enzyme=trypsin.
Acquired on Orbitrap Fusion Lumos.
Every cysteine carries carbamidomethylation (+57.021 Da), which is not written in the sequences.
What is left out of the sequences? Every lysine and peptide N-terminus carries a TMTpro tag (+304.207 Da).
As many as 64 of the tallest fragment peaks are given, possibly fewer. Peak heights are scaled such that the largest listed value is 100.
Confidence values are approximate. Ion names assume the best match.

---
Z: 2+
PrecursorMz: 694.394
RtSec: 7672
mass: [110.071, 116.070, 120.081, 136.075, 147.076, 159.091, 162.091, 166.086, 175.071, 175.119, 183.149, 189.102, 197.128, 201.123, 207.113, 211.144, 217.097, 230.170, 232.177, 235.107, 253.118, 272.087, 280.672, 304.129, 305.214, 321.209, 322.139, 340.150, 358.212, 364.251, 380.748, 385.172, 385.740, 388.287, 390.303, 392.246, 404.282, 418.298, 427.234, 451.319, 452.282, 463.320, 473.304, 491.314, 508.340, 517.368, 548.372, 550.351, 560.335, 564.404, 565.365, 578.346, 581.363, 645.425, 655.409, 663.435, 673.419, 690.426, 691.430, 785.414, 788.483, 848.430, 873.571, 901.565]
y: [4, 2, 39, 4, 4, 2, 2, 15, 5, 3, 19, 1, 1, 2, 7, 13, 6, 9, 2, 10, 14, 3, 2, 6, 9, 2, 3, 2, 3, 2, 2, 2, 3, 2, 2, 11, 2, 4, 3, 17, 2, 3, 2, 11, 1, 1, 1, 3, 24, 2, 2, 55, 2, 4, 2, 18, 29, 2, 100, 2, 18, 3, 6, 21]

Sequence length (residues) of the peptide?
Number of residues: 10.

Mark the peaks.
166.086: y1 +F
253.118: y2 +S
340.150: y3 +S
392.246: b1 +S
491.314: b2 +V
578.346: b3 +S
691.430: b4 +L
788.483: b5 +P
901.565: b6 +I
235.107: y2-H2O
322.139: y3-H2O
473.304: b2-H2O
560.335: b3-H2O
673.419: b4-H2O
364.251: a1
463.320: a2
550.351: a3
663.435: a4
873.571: a6
147.076: internal SS-CO
175.071: internal SS
183.149: internal LP-CO
201.123: internal SL
211.144: internal LP
358.212: internal PIF
120.081: immonium F
305.214: cleaved tag

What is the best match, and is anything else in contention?
SVSLPIFSSF (prob. 99%)

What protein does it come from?
Ribosomal L1 domain-containing protein 1 (Rsl1d1, Q8BVY0), residues 257 to 266.